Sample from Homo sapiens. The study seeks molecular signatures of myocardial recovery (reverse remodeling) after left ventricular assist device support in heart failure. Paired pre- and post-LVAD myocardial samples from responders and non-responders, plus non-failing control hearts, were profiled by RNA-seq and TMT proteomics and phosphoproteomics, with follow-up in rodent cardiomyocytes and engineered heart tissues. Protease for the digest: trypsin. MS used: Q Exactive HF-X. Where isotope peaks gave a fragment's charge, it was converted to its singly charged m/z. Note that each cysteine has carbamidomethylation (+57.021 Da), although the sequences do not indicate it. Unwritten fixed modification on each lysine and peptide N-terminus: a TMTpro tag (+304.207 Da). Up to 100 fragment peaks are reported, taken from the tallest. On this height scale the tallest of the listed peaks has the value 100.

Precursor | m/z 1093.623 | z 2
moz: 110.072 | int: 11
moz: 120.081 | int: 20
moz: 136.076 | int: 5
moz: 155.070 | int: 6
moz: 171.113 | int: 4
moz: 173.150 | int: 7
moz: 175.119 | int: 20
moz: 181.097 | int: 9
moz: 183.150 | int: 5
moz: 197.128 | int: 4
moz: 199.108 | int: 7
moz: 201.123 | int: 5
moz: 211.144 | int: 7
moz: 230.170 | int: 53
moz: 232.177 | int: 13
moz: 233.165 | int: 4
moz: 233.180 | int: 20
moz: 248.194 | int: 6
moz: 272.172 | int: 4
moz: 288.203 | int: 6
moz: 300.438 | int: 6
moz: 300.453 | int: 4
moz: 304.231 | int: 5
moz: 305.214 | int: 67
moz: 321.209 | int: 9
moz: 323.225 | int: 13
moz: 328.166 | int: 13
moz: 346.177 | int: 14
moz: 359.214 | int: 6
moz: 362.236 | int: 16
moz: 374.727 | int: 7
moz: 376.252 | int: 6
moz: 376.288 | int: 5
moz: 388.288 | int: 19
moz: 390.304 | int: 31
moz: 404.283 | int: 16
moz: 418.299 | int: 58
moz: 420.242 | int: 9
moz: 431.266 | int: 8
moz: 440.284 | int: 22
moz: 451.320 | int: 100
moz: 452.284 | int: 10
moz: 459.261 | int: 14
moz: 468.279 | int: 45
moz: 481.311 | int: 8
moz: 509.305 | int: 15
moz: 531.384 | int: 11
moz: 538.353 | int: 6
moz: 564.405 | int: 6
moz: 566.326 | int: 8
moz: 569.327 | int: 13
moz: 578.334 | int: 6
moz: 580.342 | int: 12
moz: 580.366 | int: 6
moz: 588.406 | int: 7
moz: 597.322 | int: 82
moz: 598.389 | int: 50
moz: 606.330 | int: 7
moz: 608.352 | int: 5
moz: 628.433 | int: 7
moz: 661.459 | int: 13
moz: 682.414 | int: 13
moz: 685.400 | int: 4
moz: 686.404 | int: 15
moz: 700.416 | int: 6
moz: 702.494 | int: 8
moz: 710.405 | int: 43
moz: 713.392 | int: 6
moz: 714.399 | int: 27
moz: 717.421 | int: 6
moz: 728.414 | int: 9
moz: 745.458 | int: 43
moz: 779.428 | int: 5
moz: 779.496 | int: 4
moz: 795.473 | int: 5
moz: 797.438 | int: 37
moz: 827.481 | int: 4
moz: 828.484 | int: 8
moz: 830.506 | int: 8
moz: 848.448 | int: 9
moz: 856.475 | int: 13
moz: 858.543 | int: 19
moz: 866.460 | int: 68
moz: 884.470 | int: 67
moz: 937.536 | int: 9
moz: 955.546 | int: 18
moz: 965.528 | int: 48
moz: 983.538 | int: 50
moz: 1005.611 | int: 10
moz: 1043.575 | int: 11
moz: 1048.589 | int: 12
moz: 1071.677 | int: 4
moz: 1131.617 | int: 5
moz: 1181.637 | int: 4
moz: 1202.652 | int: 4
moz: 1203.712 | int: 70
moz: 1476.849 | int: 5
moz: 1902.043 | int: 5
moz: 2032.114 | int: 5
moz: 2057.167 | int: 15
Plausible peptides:
* YEISSVPTFLFFK (near certain, 99%)
Elemental formula: C95[13C]14H162N16[15N]4O26; Share of listed intensity explained: 60%; Bonds covered: 11 of 12; Protein: Glutaredoxin-3 (GLRX3, O76003); Species: Homo sapiens; Measured neutral mass: 2185.231 Da; Stretches of unproven order: P7-T8
Fragment ions: 451.320: y1+; 598.389: y2+; 745.458: y3+; 858.543: y4+; 1005.611: y5+; 1203.712: y7+; 1476.849: y10+; 795.473: y11++; 468.279: b1+; 597.322: b2+; 710.405: b3+; 797.438: b4+; 884.470: b5+; 983.538: b6+; 1181.637: b8+; 686.404: y9-H2O++; 779.428: b4-H2O+; 866.460: b5-H2O+; 965.528: b6-H2O+; 440.284: a1+; 569.327: a2+; 682.414: a3+; 856.475: a5+; 955.546: a6+; 171.113: PT-CO internal; 181.097: PT-H2O internal; 197.128: VP internal; 199.108: PT internal; 201.123: IS internal; 328.166: PTF-H2O internal; 346.177: PTF internal; 459.261: PTFL internal; 606.330: PTFLF internal; 120.081: imm. F; 136.076: imm. Y; 305.214: cleaved tag